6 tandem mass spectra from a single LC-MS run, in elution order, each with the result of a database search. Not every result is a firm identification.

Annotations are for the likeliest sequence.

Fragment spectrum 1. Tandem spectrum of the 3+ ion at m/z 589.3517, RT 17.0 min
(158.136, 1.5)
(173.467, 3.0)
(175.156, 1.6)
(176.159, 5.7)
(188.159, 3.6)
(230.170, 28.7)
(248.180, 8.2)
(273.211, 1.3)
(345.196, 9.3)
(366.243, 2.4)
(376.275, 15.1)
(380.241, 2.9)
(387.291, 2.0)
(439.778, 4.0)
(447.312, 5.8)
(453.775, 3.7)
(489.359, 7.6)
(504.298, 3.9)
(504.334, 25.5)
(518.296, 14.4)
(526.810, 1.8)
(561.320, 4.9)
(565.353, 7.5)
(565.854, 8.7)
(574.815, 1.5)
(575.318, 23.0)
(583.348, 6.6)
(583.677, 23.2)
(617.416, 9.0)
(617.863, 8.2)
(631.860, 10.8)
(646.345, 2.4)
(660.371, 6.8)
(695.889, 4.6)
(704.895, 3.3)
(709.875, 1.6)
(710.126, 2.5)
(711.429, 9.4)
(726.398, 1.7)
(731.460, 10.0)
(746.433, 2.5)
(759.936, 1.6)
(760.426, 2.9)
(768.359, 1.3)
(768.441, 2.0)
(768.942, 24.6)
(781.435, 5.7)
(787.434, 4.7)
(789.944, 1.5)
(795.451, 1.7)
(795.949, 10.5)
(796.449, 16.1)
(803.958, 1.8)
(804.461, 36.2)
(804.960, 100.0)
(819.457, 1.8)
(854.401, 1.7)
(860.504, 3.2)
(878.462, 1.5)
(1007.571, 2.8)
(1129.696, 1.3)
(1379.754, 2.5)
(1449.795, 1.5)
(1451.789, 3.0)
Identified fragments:
376.275: y1 +K[TMT6plex]
447.312: y2 +A
504.334: y3 +G
617.416: y4 +L
731.460: y5 +N
860.504: y6 +E
1007.571: y7 +F
380.241: b2²⁺ +[TMT6plex]-D[Carbamidomethyl]K[TMT6plex]
453.775: b3²⁺ +F
518.296: b4²⁺ +E
575.318: b5²⁺ +N
631.860: b6²⁺ +L
660.371: b7²⁺ +G
695.889: b8²⁺ +A
583.348: prec-H2O³⁺
583.677: prec-NH3³⁺
230.170: whole tag
Best candidate: [TMT6plex]-D[Carbamidomethyl]K[TMT6plex]FENLGAK[TMT6plex]
Confidence: 70%
Competing matches: something unlisted (prob. 30%)

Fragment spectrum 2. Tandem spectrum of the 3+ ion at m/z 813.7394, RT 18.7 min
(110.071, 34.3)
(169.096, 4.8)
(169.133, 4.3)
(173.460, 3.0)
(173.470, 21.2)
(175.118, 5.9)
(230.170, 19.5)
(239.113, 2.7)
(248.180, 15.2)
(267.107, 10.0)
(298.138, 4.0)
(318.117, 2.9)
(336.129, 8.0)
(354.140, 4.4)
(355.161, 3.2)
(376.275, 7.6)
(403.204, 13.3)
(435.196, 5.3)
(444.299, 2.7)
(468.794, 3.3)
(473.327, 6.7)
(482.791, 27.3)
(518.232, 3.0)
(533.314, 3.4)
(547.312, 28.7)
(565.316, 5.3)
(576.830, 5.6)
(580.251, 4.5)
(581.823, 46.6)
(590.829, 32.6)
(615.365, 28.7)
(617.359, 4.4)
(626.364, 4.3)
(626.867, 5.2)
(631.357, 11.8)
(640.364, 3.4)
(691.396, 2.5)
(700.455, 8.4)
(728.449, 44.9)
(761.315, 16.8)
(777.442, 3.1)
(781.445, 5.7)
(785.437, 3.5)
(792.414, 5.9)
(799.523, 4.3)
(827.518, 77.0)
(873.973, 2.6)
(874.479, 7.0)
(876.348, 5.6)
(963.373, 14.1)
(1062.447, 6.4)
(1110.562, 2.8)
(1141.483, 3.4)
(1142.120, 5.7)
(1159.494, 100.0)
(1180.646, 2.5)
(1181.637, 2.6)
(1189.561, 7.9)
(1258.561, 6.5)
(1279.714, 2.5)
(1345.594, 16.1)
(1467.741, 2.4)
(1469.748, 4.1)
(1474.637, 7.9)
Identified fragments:
175.118: y1 +R
403.204: y3 +NN
518.232: y4 +D
761.315: y6 +NE
876.348: y7 +D
963.373: y8 +S
1062.447: y9 +V
1159.494: y10 +P
580.251: y10²⁺
1258.561: y11 +V
1345.594: y12 +S
1474.637: y13 +E
444.299: b2 +[TMT6plex]-TI
615.365: b4 +GN
728.449: b5 +I
827.518: b6 +V
482.791: b7²⁺ +H
547.312: b8²⁺ +E
1180.646: b9 +S
590.829: b9²⁺
1279.714: b10 +V
640.364: b10²⁺
1141.483: y10-H2O
581.823: b9-H2O²⁺
631.357: b10-H2O²⁺
473.327: a3
700.455: a5
799.523: a6
239.113: int. HE-CO
267.107: int. HE
336.129: int. HES-H2O
354.140: int. HES
110.071: H immonium
230.170: whole tag
Best candidate: [TMT6plex]-TIGNIVHESVPVSDNEDNNR selected as M+1
Confidence: 99%
Formula: C98[13C]4H165N30[15N]O38 | Protein match: serine--tRNA ligase (CTHT_0028030, G0S7G2) | Protein positions: 97-116

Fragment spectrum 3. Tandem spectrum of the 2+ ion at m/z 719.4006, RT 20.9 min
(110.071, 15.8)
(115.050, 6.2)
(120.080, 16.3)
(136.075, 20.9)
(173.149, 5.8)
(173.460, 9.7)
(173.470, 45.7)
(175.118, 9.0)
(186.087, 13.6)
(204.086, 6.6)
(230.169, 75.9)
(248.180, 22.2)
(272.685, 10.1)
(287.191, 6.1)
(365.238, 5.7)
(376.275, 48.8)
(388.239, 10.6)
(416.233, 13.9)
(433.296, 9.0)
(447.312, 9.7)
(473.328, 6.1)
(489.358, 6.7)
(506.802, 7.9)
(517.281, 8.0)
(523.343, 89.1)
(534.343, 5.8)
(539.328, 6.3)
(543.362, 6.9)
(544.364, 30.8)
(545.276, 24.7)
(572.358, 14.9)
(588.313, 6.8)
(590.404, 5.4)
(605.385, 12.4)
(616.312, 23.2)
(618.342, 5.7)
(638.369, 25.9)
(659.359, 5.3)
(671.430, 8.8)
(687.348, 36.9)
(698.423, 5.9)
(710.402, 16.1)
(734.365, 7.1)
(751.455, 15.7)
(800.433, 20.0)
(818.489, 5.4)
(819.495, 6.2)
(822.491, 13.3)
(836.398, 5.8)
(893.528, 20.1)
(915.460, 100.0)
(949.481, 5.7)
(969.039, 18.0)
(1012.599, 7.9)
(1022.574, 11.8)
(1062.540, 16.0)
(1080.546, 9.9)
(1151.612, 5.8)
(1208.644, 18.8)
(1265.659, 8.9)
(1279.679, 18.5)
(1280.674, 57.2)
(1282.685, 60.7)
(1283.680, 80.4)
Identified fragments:
376.275: y1 +K[TMT6plex]
523.343: y2 +F
638.369: y3 +D
751.455: y4 +I
822.491: y5 +A
893.528: y6 +A
1022.574: y7 +E
1151.612: y8 +E
287.191: b1 +[TMT6plex]-G
416.233: b2 +E
545.276: b3 +E
616.312: b4 +A
687.348: b5 +A
800.433: b6 +I
915.460: b7 +D
388.239: a2
517.281: a3
588.313: a4
659.359: a5
710.402: prec-H2O²⁺
120.080: F immonium
230.169: whole tag
Best candidate: [TMT6plex]-GEEAAIDFK[TMT6plex]
Confidence: 99%
Formula: C59[13C]8H106N12[15N]2O20 | Protein match: Eukaryotic translation initiation factor 5A (CTHT_0029800, G0S8G5) | Protein positions: 147-155 | Peptide ends: one end was not made by the enzyme

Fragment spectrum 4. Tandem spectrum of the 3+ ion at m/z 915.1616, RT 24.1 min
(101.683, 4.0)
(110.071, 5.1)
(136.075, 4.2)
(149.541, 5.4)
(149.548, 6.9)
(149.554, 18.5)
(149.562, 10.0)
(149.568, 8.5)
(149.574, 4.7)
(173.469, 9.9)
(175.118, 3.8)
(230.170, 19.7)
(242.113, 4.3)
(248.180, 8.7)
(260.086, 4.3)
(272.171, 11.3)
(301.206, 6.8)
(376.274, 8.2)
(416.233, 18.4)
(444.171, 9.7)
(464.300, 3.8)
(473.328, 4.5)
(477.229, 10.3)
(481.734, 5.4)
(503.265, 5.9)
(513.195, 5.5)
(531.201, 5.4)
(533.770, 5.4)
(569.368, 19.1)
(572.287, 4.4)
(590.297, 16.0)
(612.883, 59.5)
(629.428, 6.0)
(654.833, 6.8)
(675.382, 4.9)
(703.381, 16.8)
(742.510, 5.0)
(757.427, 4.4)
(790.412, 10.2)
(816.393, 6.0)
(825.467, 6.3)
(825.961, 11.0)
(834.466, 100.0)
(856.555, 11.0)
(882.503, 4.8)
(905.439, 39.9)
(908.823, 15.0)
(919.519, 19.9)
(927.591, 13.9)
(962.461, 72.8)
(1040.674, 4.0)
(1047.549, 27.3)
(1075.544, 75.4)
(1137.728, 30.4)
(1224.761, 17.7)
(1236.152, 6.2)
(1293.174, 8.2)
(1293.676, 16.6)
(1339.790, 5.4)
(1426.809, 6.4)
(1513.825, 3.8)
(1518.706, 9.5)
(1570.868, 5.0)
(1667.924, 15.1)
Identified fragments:
175.118: y1 +R
272.171: y2 +P
629.428: y3 +K[TMT6plex]
742.510: y4 +I
856.555: y5 +N
927.591: y6 +A
464.300: y6²⁺
1040.674: y7 +L
1137.728: y8 +P
569.368: y8²⁺
1224.761: y9 +S
612.883: y9²⁺
1339.790: y10 +D
1426.809: y11 +S
757.427: y12²⁺ +S
1570.868: y13 +G
1667.924: y14 +P
834.466: y14²⁺
919.519: y16²⁺ +GL
301.206: b1 +[TMT6plex]-A
416.233: b2 +D
503.265: b3 +S
590.297: b4 +S
703.381: b5 +L
790.412: b6 +S
905.439: b7 +D
962.461: b8 +G
1075.544: b9 +L
1518.706: b14
1236.152: b21²⁺
825.467: y14-H2O²⁺
572.287: b4-H2O
675.382: a5
1047.549: a9
908.823: prec-H2O³⁺
242.113: int. PGS
260.086: int. SDG
444.171: int. PGSSD
531.201: int. PGSSDS
230.170: whole tag
825.961: y14-H2O²⁺ isotope
Best candidate: [TMT6plex]-ADSSLSDGLPGSSDSPLANIK[TMT6plex]PR selected as M+1
Confidence: 99%
Formula: C111[13C]8H198N30[15N]2O41 | Protein match: Putative WD repeat protein (CTHT_0047760, G0SAT9) | Protein positions: 181-203

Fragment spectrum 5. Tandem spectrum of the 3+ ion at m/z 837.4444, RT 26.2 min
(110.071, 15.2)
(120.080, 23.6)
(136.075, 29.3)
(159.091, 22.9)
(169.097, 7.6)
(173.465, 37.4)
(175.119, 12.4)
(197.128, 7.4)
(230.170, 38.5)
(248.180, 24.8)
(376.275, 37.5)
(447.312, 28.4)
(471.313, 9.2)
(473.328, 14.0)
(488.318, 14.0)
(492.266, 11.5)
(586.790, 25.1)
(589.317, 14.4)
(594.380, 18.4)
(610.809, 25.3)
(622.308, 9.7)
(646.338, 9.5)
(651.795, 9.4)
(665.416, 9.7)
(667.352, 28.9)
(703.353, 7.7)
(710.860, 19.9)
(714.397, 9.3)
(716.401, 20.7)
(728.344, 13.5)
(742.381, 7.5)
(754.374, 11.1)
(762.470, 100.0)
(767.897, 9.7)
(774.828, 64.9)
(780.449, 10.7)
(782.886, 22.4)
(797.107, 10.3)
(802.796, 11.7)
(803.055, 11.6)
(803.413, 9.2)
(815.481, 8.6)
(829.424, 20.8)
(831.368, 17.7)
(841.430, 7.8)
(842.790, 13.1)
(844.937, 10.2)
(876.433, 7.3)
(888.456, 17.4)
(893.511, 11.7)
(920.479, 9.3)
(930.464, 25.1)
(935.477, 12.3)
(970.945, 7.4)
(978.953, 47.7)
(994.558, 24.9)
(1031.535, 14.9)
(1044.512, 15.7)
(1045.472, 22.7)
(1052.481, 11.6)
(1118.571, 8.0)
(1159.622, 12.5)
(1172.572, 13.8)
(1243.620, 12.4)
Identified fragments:
376.275: y1 +K[TMT6plex]
447.312: y2 +A
594.380: y3 +F
665.416: y4 +A
762.470: y5 +P
893.511: y6 +M
994.558: y7 +T
471.313: b2 +[TMT6plex]-IQ
714.397: b4 +NE
829.424: b5 +D
930.464: b6 +T
1044.512: b7 +N
1172.572: b8 +Q
1243.620: b9 +A
120.080: F immonium
230.170: whole tag
Best candidate: [TMT6plex]-IQNEDTNQAGTITMPAFAK[TMT6plex] selected as M+2
Confidence: 99%
Formula: C103[13C]8H180N26[15N]2O35S | Protein match: PPM-type phosphatase domain-containing protein (CTHT_0006930, G0RYJ6) | Protein positions: 79-97

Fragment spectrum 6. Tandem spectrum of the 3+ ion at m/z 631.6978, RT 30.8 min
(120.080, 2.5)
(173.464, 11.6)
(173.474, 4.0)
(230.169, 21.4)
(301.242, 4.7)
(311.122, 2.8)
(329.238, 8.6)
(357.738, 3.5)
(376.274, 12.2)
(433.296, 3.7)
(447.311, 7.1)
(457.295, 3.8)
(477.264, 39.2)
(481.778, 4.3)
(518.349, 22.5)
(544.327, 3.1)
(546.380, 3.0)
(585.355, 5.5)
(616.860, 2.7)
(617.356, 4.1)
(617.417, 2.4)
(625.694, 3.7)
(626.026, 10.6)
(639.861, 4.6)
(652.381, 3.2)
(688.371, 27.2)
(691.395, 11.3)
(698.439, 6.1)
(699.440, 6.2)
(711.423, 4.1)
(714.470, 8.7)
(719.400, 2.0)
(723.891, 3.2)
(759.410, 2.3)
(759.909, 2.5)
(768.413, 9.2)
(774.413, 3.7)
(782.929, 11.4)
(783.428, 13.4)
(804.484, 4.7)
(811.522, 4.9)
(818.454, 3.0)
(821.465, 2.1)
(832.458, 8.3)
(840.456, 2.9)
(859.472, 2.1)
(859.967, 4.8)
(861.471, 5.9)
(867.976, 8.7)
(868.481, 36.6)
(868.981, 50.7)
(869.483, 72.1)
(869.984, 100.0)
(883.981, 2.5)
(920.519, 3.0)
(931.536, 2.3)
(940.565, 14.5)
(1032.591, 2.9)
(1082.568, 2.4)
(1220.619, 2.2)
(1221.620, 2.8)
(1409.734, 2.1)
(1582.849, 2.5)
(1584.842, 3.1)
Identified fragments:
376.274: y1 +K[TMT6plex]
447.311: y2 +A
518.349: y3 +A
477.264: y7²⁺
1082.568: y8 +E
782.929: y12²⁺
329.238: b1 +[TMT6plex]-V
457.295: b2 +Q
585.355: b3 +Q
698.439: b4 +L
811.522: b5 +I
940.565: b6 +E
774.413: y12-NH3²⁺
301.242: a1
625.694: prec-H2O³⁺
626.026: prec-NH3³⁺
230.169: whole tag
783.428: y12²⁺ isotope
Best candidate: [TMT6plex]-VQQLIELGQDAAK[TMT6plex] with a sodium ion in place of a proton (+21.982 Da); the site is not settled
Confidence: 90%
Protein match: 2-methylcitrate dehydratase-like protein (CTHT_0013170, G0S1D1) | Protein positions: 532-544

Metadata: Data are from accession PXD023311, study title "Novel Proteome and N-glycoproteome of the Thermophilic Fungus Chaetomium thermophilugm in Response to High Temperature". The material is from Thermochaetoides thermophila. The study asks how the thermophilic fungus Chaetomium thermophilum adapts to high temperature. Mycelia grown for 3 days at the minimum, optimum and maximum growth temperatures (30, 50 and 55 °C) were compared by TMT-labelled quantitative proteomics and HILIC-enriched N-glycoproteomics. Sample conditions: strain: CGMCC 3.17990; material: mycelium; medium: CCM medium; time: 3 days growth; temperature: 30, 50 and 55 °C mixed in one TMT set; fraction: 6. Proteins were subjected to digestion with trypsin. Spectra were acquired by HCD fragmentation; the instrument was Q Exactive Plus.